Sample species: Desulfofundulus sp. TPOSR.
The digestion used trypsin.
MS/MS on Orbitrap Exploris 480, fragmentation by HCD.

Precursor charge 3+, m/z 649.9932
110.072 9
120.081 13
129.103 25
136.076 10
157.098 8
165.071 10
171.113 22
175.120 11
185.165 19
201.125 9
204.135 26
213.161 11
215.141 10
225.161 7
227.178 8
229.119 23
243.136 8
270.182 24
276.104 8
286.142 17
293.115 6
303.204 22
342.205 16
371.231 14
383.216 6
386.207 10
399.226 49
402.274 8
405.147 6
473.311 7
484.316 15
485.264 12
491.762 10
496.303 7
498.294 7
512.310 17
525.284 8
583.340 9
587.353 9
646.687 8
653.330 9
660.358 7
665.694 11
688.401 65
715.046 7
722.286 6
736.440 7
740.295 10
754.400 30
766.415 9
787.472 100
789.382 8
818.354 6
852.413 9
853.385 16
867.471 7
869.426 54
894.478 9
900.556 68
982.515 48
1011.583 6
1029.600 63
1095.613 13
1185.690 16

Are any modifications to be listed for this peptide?
Yes, oxidation on M1.

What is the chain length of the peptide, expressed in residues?
Length: 17 residues.

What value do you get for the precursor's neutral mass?
The neutral mass is 1946.958 Da, from (m/z − 1.00728) × 3.

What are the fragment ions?
y8: 869.426
y9: 982.515
y7: 754.400
internal LDG: 286.142
b7: 853.385
internal ILD: 342.205
y10: 1095.613
F immonium: 120.081
y1: 175.120
y9(2+): 491.762
internal NSLA: 386.207
b6: 740.295
y5: 583.340
y8-NH3: 852.413
H immonium: 110.072
b2: 276.104
b7-CH4SO: 789.382
y4: 496.303
b3: 405.147
b6-H2O: 722.286
y3: 383.216

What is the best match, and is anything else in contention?
M[Oxidation]QESTFLILDGNSLAHR (99%)
Likely also present: LGVEIVTNAVVGK [z=2] - b2 171.113, y2 204.135, b3 270.182, y3 303.204, b4 399.226, y4 402.274, y5 473.311, b5 512.310, y6 587.353, y7 688.401, y8 787.472, y9 900.556, y10 1029.600, y12 1185.690